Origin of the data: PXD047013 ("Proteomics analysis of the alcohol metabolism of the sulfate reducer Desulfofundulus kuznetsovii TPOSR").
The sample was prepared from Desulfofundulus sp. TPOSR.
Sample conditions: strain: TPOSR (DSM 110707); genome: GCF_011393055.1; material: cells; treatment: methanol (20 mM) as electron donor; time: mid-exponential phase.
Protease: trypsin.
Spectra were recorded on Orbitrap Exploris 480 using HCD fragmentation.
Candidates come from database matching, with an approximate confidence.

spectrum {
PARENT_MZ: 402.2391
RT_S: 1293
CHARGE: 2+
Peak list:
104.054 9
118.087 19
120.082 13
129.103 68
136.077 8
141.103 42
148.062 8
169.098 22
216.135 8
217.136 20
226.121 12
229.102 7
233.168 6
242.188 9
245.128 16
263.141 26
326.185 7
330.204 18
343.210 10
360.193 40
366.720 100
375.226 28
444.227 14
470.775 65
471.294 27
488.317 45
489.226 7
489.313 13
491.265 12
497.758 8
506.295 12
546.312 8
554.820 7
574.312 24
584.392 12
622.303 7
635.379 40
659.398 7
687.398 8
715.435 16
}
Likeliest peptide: APFIKVE (prob. 95%)
Calculated monoisotopic mass: 802.4589 Da
Mass error: +5.9 ppm
Share of listed intensity explained: 30%
Backbone bonds with an ion: 4 of 6
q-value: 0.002
Cleavage: one end was not made by the enzyme
Peak labels: imm. F 120.08 | a2 141.10 | y1 148.06 | b2 169.10 | y6²⁺ 366.72 | y3 375.23 | y5 635.38